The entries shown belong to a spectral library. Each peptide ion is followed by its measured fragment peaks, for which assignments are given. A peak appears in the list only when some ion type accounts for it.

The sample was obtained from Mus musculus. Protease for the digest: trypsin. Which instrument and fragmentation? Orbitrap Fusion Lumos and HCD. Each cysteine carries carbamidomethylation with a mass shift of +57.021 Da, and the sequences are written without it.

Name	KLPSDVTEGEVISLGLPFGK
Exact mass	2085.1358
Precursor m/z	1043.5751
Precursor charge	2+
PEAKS
448.255 / 100 <y4>
129.102 / 50 <y1-H2O>
300.117 / 25 <internal PSD>
922.986 / 23 <y18²⁺>
204.133 / 19 <y2>
1447.768 / 17 <y14 isotope>
618.359 / 16 <y6>
399.186 / 15 <internal PSDV>
818.469 / 14 <y8>
1639.865 / 13 <b16 isotope>
1446.763 / 11 <y14>
1638.863 / 11 <b16>
201.123 / 11 <internal VT>
1216.678 / 10 <y12>
147.113 / 9 <y1>
931.559 / 5 <y9>
217.133 / 5 <internal PF-CO>
629.277 / 5 <internal PSDVTE>
430.246 / 5 <y4-H2O>
500.236 / 4 <internal PSDVT>
561.337 / 4 <y5>
173.128 / 4 <internal VT-CO>
185.093 / 4 <internal PS>
245.127 / 3 <internal PF>
302.149 / 3 <internal PFG>
120.081 / 3 <imm. F>
Probability correct: 0.99

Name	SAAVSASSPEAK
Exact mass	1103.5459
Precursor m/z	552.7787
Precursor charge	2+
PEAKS
230.114 / 100 <b3>
776.377 / 81 <y8>
201.123 / 76 <y2-NH3>
159.076 / 49 <b2>
147.113 / 31 <y1>
444.250 / 22 <y4>
129.103 / 17 <y1-H2O>
258.144 / 16 <internal AVS>
227.102 / 14 <internal PE>
185.093 / 13 <internal SP>
131.081 / 10 <a2>
329.181 / 10 <b4>
531.272 / 10 <y5>
689.343 / 10 <y7>
946.493 / 9 <y10>
130.086 / 9 <y1-NH3>
Probability correct: 0.99